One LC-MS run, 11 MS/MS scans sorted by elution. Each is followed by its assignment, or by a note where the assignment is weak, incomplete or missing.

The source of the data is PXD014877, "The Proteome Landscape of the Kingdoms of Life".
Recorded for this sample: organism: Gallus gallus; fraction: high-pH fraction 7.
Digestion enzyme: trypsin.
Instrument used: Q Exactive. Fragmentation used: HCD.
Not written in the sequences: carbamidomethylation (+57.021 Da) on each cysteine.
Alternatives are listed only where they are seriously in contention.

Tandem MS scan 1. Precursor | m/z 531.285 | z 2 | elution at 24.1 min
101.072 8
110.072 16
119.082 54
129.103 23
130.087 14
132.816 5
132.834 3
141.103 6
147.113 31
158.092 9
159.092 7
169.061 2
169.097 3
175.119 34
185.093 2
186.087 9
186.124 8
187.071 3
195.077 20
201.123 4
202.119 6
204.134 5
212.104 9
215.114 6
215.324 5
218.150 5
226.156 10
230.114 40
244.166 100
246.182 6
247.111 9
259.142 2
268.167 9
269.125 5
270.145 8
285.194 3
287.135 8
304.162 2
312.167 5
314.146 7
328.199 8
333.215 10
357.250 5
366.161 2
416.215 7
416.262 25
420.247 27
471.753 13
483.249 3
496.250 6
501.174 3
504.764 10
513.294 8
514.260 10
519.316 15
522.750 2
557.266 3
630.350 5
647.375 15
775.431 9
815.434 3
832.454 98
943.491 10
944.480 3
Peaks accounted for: y1+ 147.113, y2+ 246.182, y3+ 333.215, y4+ 420.247, y5+ 519.316, y6+ 647.375, y7+ 775.431, y8+ 832.454, b2+ 230.114, b3+ 287.135, y1-H2O+ 129.103, y1-NH3+ 130.087, y6-NH3+ 630.350, y8-NH3+ 815.434, y9-NH3+ 943.491, y9-H2O++ 471.753, b2-H2O+ 212.104, b3-H2O+ 269.125, a2+ 202.119, a3+ 259.142, int QGQ 314.146, imm. Q 101.072
Best candidate: TQGQQVSSVK, 0.99
Bond coverage: 8 of 9 | Taxon: Gallus gallus

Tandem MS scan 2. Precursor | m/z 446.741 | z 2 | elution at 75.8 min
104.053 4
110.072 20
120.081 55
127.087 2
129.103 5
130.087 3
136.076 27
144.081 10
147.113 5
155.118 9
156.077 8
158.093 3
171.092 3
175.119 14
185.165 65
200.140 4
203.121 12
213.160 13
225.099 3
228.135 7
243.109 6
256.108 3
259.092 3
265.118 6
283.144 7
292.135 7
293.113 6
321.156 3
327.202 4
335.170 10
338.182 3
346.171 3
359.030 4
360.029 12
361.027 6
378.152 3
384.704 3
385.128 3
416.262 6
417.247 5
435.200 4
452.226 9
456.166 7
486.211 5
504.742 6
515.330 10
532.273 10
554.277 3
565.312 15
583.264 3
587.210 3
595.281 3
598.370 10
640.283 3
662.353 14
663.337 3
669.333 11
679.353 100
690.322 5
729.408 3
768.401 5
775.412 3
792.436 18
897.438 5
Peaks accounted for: y1+ 175.119, y4+ 416.262, y5+ 515.330, b3+ 378.152, y1-NH3+ 158.093, y6-CH4SO+ 598.370, y7-CH4SO+ 729.408, a2+ 203.121, imm. M 104.053
Best candidate: VMM(ox)VALGR, 0.75 / VM(ox)MVALGR, 0.15
Likely also present: FYEEVHDLER [z=3] - y3+ 417.247, y4+ 532.273, y5+ 669.333, y6+ 768.401, y7+ 897.438

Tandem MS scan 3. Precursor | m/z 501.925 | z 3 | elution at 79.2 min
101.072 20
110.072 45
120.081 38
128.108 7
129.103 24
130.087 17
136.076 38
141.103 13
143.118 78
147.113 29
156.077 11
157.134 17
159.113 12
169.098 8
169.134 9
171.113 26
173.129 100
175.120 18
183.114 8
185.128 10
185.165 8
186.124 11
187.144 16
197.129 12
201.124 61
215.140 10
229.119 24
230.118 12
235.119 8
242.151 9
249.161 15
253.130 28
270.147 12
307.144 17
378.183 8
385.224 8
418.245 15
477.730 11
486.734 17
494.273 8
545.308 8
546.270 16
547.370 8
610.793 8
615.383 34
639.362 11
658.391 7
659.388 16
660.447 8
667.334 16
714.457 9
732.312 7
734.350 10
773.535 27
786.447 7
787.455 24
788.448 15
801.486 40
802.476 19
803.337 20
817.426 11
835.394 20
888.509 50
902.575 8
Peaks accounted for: y1+ 147.113, y2+ 307.144, y3+ 378.183, y5+ 546.270, y7+ 734.350, y8+ 835.394, y9++ 486.734, y11++ 610.793, y12++ 667.334, b2+ 171.113, y1-H2O+ 129.103, y1-NH3+ 130.087, y9-H2O++ 477.730, a2+ 143.118, int TPA 270.147, imm. H 110.072, imm. F 120.081
Best candidate: AVLTFHTSTPAACK, 0.99
Bond coverage: 9 of 13 | Taxon: Gallus gallus

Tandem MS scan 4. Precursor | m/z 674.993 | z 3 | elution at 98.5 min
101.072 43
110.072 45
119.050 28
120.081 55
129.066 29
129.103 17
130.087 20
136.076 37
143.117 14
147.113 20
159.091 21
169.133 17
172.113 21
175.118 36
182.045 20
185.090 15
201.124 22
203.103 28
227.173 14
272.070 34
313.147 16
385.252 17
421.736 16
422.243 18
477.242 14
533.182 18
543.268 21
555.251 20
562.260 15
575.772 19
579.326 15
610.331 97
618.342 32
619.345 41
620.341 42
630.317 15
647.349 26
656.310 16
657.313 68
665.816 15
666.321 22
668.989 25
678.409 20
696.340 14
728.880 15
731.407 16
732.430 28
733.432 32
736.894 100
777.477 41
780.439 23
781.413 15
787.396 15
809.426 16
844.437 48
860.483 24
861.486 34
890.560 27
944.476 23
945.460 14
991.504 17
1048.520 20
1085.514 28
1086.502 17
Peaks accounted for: y1+ 175.118, y3+ 385.252, y5+ 579.326, y6+ 678.409, y7+ 777.477, y8+ 890.560, y13++ 736.894, b2-NH3+ 272.070, b4-H2O+ 533.182, a1+ 101.072, precursor-H2O+++ 668.989, imm. H 110.072, imm. F 120.081
Best candidate: QCFDPSCTHIVVGHPLR, 0.90
Bond coverage: 7 of 16

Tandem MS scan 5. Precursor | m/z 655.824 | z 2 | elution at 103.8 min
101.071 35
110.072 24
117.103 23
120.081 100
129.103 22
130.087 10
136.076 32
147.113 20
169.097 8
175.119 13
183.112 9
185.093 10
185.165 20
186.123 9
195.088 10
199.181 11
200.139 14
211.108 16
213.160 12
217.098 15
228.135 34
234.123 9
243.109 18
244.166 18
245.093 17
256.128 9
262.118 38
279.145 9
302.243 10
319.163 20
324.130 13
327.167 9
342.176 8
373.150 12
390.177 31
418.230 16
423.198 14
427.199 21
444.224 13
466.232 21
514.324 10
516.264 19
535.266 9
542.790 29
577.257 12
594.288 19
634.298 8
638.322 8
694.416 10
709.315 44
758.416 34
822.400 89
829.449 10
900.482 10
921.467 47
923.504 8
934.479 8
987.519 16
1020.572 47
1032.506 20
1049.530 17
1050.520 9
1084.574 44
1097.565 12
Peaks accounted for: y1+ 147.113, y3+ 319.163, y4+ 466.232, y5+ 594.288, y6+ 709.315, y7+ 822.400, y8+ 921.467, y9+ 1049.530, b2+ 262.118, b3+ 390.177, y1-H2O+ 129.103, y1-NH3+ 130.087, y5-NH3+ 577.257, y9-NH3+ 1032.506, y9-H2O++ 516.264, b2-NH3+ 245.093, b3-NH3+ 373.150, a2+ 234.123, int VL-CO 185.165, int QV-CO 200.139, int VL 213.160, int QV 228.135, int NQ 243.109, int NQV 342.176, imm. Q 101.071, imm. F 120.081
Best candidate: FNQVLDQFGDK, 0.99
Bond coverage: 8 of 10 | Taxon: Gallus gallus

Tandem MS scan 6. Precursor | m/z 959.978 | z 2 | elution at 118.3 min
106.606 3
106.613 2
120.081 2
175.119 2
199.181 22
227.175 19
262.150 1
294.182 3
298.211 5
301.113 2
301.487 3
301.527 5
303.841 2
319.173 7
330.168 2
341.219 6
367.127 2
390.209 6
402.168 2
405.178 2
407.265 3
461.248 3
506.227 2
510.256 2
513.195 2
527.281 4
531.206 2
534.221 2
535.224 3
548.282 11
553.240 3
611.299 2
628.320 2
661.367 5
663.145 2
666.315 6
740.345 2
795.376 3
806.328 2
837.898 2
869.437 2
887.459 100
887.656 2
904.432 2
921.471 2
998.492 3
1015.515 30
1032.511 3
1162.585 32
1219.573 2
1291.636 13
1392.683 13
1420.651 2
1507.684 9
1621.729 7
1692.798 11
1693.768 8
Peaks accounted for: y1+ 175.119, y2+ 262.150, y3+ 319.173, y4+ 390.209, y5+ 461.248, y6+ 548.282, y7+ 661.367, y9+ 887.459, y10+ 1015.515, y11+ 1162.585, y12+ 1291.636, y13+ 1392.683, y14+ 1507.684, y15+ 1621.729, y16+ 1692.798, b2+ 227.175, b3+ 298.211, b5+ 527.281, b6+ 628.320, b8+ 904.432, b9+ 1032.511, y9-H2O+ 869.437, y10-NH3+ 998.492, y16-H2O++ 837.898, b5-NH3+ 510.256, b6-NH3+ 611.299, b7-NH3+ 740.345, a2+ 199.181, int AND 301.113, int ELS 330.168, int EFQ 405.178, int TEFQ 506.227, imm. F 120.081
Best candidate: LIANDTEFQPELSAAGSR, 0.99
Bond coverage: 15 of 17 | Taxon: Gallus gallus

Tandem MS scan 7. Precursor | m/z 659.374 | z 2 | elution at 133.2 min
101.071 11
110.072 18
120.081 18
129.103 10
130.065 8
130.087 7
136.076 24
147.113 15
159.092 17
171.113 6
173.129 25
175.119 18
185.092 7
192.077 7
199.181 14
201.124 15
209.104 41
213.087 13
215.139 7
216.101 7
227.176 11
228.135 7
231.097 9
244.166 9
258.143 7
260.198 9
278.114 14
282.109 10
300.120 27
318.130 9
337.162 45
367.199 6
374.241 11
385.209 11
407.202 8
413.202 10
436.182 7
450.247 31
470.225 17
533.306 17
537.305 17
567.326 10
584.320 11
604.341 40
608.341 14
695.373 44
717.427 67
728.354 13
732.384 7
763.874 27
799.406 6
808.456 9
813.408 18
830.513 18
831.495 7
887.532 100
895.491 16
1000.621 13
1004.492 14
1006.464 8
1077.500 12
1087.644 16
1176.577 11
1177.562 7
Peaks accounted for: y1+ 175.119, y5+ 533.306, y6+ 604.341, y7+ 717.427, y8+ 830.513, y9+ 887.532, y10+ 1000.621, y11+ 1087.644, b2+ 231.097, b3+ 318.130, b2-H2O+ 213.087, b3-H2O+ 300.120, b4-H2O+ 413.202, b5-H2O+ 470.225, int SIG 258.143
Best candidate: ETSIGILATAVSR, 0.99
Bond coverage: 8 of 12 | Taxon: Gallus gallus
Likely also present: AHQLPGQLTQEHDAVISLSAYNIK [z=4] - y1+ 147.113, b2+ 209.104, y2+ 260.198, b3+ 337.162, y3+ 374.241, b4+ 450.247, y4+ 537.305, y5+ 608.341, y6+ 695.373, b7+ 732.384, y7+ 808.456, y8+ 895.491

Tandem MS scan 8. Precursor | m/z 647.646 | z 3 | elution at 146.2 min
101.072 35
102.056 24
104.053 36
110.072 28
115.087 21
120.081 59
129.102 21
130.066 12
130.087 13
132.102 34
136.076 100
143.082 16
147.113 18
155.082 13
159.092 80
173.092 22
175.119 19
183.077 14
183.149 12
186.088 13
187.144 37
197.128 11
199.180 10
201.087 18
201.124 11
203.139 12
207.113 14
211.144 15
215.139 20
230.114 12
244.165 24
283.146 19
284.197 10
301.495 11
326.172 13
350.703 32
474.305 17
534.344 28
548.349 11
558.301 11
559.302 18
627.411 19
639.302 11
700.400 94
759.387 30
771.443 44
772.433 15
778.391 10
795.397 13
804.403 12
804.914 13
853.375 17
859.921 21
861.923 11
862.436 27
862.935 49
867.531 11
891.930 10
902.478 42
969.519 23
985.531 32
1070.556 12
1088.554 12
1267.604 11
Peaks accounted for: y1+ 175.119, y4+ 474.305, y6+ 700.400, y6++ 350.703, y7+ 771.443, y8+ 902.478, y9+ 1088.554, b8+ 853.375, y9-H2O+ 1070.556, int PEV 326.172, imm. E 102.056, imm. M 104.053, imm. Y 136.076, imm. W 159.092
Best candidate: STM(ox)VGTPYWMAPEVVTR, 0.90
Bond coverage: 6 of 16

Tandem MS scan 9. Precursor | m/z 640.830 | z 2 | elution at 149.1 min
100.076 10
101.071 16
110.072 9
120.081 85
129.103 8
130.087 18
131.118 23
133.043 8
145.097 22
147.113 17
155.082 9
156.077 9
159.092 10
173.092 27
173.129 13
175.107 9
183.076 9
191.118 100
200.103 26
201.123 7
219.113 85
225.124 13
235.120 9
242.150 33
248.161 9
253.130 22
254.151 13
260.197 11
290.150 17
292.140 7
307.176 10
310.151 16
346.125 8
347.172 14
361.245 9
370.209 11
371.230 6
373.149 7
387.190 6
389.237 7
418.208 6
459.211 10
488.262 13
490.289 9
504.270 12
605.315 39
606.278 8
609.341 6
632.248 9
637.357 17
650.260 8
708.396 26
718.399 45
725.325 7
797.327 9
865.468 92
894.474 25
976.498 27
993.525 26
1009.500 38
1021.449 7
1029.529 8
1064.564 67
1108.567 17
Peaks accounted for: y1+ 147.113, y2+ 248.161, y3+ 361.245, y4+ 490.289, y5+ 637.357, y6+ 708.396, y7+ 894.474, y8+ 1009.500, y9+ 1108.567, y10++ 605.315, b2+ 173.092, b4+ 387.190, y1-H2O+ 129.103, y1-NH3+ 130.087, b2-H2O+ 155.082, b3-H2O+ 254.151, a2+ 145.097, int DWA 373.149, imm. F 120.081, imm. W 159.092
Best candidate: ATVDWAFELTK, 0.99
Bond coverage: 10 of 10 | Taxon: Gallus gallus

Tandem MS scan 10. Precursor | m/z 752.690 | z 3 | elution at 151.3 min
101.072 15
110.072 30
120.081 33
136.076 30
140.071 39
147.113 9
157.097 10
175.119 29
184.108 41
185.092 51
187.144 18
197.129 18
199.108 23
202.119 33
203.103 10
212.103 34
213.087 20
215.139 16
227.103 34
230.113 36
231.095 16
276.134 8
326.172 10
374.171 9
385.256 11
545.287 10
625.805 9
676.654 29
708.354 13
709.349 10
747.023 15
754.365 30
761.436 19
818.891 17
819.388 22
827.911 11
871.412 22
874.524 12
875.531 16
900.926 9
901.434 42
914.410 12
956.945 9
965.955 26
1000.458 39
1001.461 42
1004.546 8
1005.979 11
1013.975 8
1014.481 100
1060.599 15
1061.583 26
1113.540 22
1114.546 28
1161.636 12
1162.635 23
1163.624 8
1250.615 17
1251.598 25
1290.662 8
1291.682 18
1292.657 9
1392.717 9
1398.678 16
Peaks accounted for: y1+ 175.119, y3+ 385.256, y4+ 545.287, y5+ 708.354, y6+ 871.412, y7+ 1000.458, y8+ 1113.540, y9++ 625.805, y13++ 900.926, y15++ 1013.975, b2+ 230.113, y11-H2O++ 754.365, y12-NH3++ 818.891, y14-NH3++ 956.945, b2-H2O+ 212.103, b2-NH3+ 213.087, a1+ 101.072, a2+ 202.119, precursor-NH3+++ 747.023, int PEF 374.171, imm. H 110.072, imm. F 120.081, imm. Y 136.076, y12-NH3++ 13C 819.388, y7+ 13C 1001.461, y8+ 13C 1114.546
Best candidate: QTPEFQQFHIEYYCPLR, 0.98
Bond coverage: 10 of 16 | Taxon: Gallus gallus

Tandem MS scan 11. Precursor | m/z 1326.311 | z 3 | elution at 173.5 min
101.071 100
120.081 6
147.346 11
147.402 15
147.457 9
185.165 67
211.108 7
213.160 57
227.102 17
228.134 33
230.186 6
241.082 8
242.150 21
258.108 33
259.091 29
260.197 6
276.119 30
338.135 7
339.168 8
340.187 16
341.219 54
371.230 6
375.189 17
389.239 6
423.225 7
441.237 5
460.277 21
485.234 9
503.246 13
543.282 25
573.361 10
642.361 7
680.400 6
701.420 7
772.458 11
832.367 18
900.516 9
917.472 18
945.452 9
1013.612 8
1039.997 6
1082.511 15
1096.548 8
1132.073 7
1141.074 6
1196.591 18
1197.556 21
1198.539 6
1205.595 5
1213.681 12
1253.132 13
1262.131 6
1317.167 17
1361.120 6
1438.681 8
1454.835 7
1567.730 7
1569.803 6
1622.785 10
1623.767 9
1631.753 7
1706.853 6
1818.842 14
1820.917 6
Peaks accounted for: y2+ 276.119, y3+ 375.189, y4+ 503.246, y8+ 917.472, y31++ 1818.842, b2+ 213.160, b3+ 341.219, b6+ 680.400, y2-H2O+ 258.108, y2-NH3+ 259.091, y4-H2O+ 485.234, a2+ 185.165, int PEL 340.187, int PELT 441.237, int PAFVQV 642.361, imm. Q 101.071, imm. F 120.081
Best candidate: VLQPELTATNIEWIHGCPPPYHTFEEPAFVQVQE, 0.60